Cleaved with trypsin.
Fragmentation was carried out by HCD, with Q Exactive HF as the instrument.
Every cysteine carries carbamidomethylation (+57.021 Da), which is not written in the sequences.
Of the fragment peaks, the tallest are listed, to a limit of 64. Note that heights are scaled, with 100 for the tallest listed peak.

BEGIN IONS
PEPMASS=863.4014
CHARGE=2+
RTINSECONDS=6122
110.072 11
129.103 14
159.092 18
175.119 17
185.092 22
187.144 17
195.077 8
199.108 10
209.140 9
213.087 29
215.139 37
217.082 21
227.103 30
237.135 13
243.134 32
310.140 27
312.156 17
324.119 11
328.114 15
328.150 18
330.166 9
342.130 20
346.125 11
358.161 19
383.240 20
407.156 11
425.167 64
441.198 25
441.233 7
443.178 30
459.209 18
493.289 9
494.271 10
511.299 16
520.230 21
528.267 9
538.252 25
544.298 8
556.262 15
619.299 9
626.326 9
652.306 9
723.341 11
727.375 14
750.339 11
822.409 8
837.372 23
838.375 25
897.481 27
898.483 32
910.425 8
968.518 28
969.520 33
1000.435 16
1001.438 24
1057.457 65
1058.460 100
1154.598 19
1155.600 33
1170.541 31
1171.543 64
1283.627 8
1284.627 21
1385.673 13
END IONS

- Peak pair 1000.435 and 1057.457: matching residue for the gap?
  Gap: 57.022 | Match: glycine (G) | Residue mass: 57.021

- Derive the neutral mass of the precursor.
  Applying (m/z − 1.00728) × 2 yields 1724.788 Da.

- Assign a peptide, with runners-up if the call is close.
    DPETLLGYSMVGCQR	99%

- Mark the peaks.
  y1 (175.119) | a2 (185.092) | b2-H2O (195.077) | b2 (213.087) | PET-H2O internal (310.140) | b3-H2O (324.119) | PET internal (328.150) | b3 (342.130) | b4-H2O (425.167) | PETL internal (441.233) | b4 (443.178) | y4 (520.230) | a5 (528.267) | b5-H2O (538.252) | b5 (556.262) | y5 (619.299) | y6 (750.339) | y7 (837.372) | y8 (1000.435) | y9 (1057.457) | y10 (1170.541) | y11 (1283.627)
Probably mixed in: LEDTLWAGLTDQHVK, charge 2, m/z 863.45; its peaks: b2 (243.134) | b3 (358.161) | y3 (383.240) | b4 (459.209) | y4 (511.299) | y5 (626.326) | y6 (727.375) | y8 (897.481) | y9 (968.518) | y10 (1154.598)